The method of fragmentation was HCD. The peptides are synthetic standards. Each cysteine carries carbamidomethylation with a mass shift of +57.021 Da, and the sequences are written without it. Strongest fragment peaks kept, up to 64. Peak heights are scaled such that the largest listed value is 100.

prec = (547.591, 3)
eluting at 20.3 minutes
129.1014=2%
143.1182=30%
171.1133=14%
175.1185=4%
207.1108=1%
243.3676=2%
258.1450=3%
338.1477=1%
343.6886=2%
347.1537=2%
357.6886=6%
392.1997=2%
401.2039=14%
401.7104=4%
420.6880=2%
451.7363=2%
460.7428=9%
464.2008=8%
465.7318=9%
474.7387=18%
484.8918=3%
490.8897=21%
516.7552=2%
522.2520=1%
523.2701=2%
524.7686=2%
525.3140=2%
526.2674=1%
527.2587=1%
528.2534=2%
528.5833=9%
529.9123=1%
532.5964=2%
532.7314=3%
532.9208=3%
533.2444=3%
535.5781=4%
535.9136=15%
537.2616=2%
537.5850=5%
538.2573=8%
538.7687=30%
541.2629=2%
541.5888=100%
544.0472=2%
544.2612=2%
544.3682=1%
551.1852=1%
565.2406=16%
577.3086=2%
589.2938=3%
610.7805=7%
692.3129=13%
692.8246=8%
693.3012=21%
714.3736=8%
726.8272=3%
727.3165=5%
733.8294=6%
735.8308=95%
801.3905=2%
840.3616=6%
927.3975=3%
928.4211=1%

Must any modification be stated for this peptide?
No.

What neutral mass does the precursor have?
With 1.00728 as the proton mass, (m/z − 1.00728) × 3 = 1639.751 Da.

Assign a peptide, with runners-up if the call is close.
GLSYRHSFQTCER
Probability: 0.99

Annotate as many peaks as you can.
143.1182 (a2) | 171.1133 (b2) | 175.1185 (y1) | 258.1450 (b3) | 338.1477 (y5-H2O²⁺) | 347.1537 (y5²⁺) | 357.6886 (b6²⁺) | 392.1997 (b7-H2O²⁺) | 401.2039 (b7²⁺) | 420.6880 (y6²⁺) | 464.2008 (y3) | 465.7318 (b8-H2O²⁺) | 474.7387 (b8²⁺) | 490.8897 (y11³⁺) | 528.5833 (y12³⁺) | 532.7314 (y8²⁺) | 538.7687 (b9²⁺) | 541.5888 (prec-H2O³⁺) | 544.2612 (internal-SYRH) | 565.2406 (y4) | 577.3086 (b5) | 589.2938 (b10²⁺) | 610.7805 (y9²⁺) | 692.3129 (y10²⁺) | 693.3012 (y5) | 714.3736 (b6) | 726.8272 (y11-H2O²⁺) | 727.3165 (y11-NH3²⁺) | 733.8294 (b12²⁺) | 735.8308 (y11²⁺) | 801.3905 (b7) | 840.3616 (y6) | 927.3975 (y7)